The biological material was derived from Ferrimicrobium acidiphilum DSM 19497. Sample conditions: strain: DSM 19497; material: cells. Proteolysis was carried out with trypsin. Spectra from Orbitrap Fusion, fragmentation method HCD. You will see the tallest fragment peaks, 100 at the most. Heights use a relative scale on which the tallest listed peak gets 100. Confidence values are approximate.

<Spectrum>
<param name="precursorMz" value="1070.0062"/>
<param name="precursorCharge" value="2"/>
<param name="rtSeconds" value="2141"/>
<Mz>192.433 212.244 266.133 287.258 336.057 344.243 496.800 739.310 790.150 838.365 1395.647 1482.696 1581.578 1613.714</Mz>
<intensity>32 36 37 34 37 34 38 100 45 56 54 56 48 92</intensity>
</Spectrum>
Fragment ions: 739.31 y6, 838.37 y7, 1395.65 y12, 1482.70 y13, 1613.71 y14
Likeliest peptide: GLINQMSSDELLVQM[+15.9949]DSSR [strong]
Modified residues: oxidation on M15; Molecular formula: C86H147N25O34S2; Calculated mass: 2137.9984 Da; Error: -0.2 ppm; Bonds covered: 5 of 18; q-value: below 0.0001; Protein match: Tyrosine--tRNA ligase (tyrS1, A0A0D8FRA5); Protein positions: 11-29; Neutral mass: 2137.998 Da